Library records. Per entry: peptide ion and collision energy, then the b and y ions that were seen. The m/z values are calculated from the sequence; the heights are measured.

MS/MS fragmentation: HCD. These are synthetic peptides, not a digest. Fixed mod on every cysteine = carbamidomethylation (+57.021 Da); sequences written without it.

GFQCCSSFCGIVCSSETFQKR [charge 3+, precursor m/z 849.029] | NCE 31
(175.119,50) <y1>
(205.097,53) <b2>
(303.214,21) <y2>
(333.156,38) <b3>
(431.272,14) <y3>
(493.186,13) <b4>
(571.767,19) <y9++>
(578.341,18) <y4>
(621.301,26) <y10++>
(677.843,9) <y11++>
(679.389,28) <y5>
(706.354,23) <y12++>
(786.369,31) <y13++>
(808.431,14) <y6>
(859.903,30) <y14++>
(895.463,38) <y7>
(903.419,20) <y15++>
(946.935,40) <y16++>
(982.495,67) <y8>
(1026.950,26) <y17++>
(1106.966,53) <y18++>
(1142.526,100) <y9>
(1241.594,88) <y10>
(1354.678,14) <y11>
(1411.700,25) <y12>
(1571.730,10) <y13>

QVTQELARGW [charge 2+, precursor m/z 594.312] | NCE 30
(205.097,12) <y1>
(228.134,52) <b2>
(262.119,5) <y2>
(329.182,8) <b3>
(418.220,10) <y3>
(430.225,2) <y7++>
(480.749,7) <y8++>
(489.257,19) <y4>
(492.267,2) <b9++>
(586.283,5) <b5>
(602.341,18) <y5>
(699.367,2) <b6>
(731.383,34) <y6>
(859.442,24) <y7>
(926.505,2) <b8>
(960.490,100) <y8>

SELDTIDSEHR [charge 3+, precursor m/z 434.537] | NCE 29
(175.119,25) <y1>
(217.082,81) <b2>
(312.178,10) <y2>
(322.143,7) <y5++>
(330.166,11) <b3>
(378.685,20) <y6++>
(429.209,30) <y7++>
(486.723,32) <y8++>
(528.253,40) <y4>
(643.279,100) <y5>
(756.363,38) <y6>
(857.411,28) <y7>
(972.438,24) <y8>

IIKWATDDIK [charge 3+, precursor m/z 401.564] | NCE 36
(147.113,89) <y1>
(227.175,5) <b2>
(260.197,100) <y2>
(375.224,23) <y3>
(488.759,4) <y8++>
(490.251,20) <y4>
(541.350,4) <b4>
(591.298,32) <y5>
(662.336,38) <y6>
(848.415,49) <y7>
(976.510,3) <y8>

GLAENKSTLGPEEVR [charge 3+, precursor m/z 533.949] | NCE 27
(171.113,30) <b2>
(175.119,7) <y1>
(242.150,9) <b3>
(274.187,9) <y2>
(315.166,53) <y5++>
(343.677,26) <y6++>
(371.193,3) <b4>
(400.219,4) <y7++>
(403.230,9) <y3>
(450.743,2) <y8++>
(457.751,2) <b9++>
(532.273,15) <y4>
(534.788,2) <b11++>
(558.306,2) <y10++>
(599.309,3) <b12++>
(615.328,31) <y11++>
(629.325,58) <y5>
(679.849,9) <y12++>
(686.347,100) <y6>
(700.362,4) <b7>
(715.368,43) <y13++>
(799.431,20) <y7>
(801.410,18) <b8>
(900.479,9) <y8>
(914.494,6) <b9>
(971.516,5) <b10>
(987.511,18) <y9>

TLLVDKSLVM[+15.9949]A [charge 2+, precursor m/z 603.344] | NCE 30
(215.139,100) <b2>
(237.090,46) <y2>
(328.223,33) <b3>
(336.159,10) <y3>
(427.292,4) <b4>
(449.243,3) <y4>
(536.275,6) <y5>
(664.370,5) <y6>
(757.445,4) <b7>
(779.397,37) <y7>
(870.529,5) <b8>
(878.465,46) <y8>
(969.598,12) <b9>
(991.549,48) <y9>